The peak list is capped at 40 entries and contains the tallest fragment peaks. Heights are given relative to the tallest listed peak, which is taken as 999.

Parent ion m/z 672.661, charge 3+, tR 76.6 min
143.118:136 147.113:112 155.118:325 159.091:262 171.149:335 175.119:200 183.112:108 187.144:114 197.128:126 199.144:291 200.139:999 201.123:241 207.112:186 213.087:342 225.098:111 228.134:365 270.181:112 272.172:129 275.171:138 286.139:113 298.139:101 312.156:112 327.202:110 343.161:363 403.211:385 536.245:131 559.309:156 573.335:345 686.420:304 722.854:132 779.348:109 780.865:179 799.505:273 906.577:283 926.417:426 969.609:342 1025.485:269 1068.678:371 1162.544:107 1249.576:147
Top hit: [Carbamidomethyl]-GIDIPDVSHVFNFDMPR (70%); or something unlisted (30%)
Precursor neutral mass: 2014.961 Da
Fragment ions: y1+ (175.119) | a2+ (200.139) | b2+ (228.134) | y2+ (272.172) | int. PDV (312.156) | b3+ (343.161) | y3+ (403.211) | int. PDVSH (536.245) | y6+ (779.348) | y13++ (780.865) | y7+ (926.417) | y8+ (1025.485) | y9+ (1162.544) | y10+ (1249.576)

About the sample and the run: Sampled organism(s): Escherichia coli. Digestion was done with trypsin. Instrument: Q Exactive, HCD.